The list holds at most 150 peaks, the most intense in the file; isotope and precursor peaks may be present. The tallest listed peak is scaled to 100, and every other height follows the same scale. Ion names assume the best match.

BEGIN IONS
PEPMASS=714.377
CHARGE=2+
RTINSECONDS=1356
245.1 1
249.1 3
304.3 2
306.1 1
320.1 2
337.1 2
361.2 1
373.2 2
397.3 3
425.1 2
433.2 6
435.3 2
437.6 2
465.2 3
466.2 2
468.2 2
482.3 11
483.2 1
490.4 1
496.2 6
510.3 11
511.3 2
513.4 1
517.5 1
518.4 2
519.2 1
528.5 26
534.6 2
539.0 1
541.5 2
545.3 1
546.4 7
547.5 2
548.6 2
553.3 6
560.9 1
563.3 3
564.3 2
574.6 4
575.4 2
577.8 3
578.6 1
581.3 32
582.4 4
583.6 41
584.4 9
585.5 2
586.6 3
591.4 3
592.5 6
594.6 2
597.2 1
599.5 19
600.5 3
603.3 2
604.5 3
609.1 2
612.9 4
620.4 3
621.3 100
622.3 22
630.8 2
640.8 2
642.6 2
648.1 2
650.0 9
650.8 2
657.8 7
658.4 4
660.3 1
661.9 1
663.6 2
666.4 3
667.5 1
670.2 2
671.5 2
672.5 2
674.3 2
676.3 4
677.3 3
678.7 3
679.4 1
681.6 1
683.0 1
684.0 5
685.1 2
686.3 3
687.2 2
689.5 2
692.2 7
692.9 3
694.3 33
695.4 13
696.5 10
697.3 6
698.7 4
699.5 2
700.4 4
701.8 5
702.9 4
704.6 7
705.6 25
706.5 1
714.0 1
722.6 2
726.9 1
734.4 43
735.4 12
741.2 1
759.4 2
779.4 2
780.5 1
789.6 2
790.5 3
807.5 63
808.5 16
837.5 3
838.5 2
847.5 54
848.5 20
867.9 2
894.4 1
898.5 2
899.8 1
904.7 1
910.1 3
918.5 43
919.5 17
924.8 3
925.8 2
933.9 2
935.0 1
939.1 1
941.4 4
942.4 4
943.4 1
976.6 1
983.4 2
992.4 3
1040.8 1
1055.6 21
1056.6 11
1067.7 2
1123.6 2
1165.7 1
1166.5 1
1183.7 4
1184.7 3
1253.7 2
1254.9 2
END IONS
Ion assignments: 304.3: y2 +ER, 621.3: y5 +PYG, 734.4: y6 +I, 847.5: y7 +L, 918.5: y8 +A, 1055.6: y9 +H, 528.5: y9 2+, 373.2: b3 +IMQ, 510.3: b4 +H, 581.3: b5 +A, 694.3: b6 +L, 807.5: b7 +I, 583.6: y10-H2O 2+, 563.3: b5-H2O, 790.5: b7-NH3, 482.3: a4, 553.3: a5, 666.4: a6, 779.4: a7, 705.6: precursor-H2O 2+, 511.3: b4 iso1, 582.4: b5 iso1, 622.3: y5 iso1, 695.4: b6 iso1, 735.4: y6 iso1, 808.5: b7 iso1, 848.5: y7 iso1, 919.5: y8 iso1, 1056.6: y9 iso1
Suggested sequence: IMQHALIPYGER
Certainty: near certain
Modifications: none | Molecular formula: C64H102N18O17S | Theoretical neutral mass: 1426.7391 Da | Measured neutral mass: 1426.739 Da

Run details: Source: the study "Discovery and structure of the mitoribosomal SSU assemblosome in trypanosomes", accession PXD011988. The sample derives from Trypanosoma brucei brucei TREU927. Conditions of this sample: strain: TREU927; material: affinity-purified mitoribosomal small subunit assembly intermediate. The digest was prepared with trypsin. The instrument in this experiment was LTQ Orbitrap Elite. Low-resolution MS/MS; allow 0.5 m/z on fragment masses.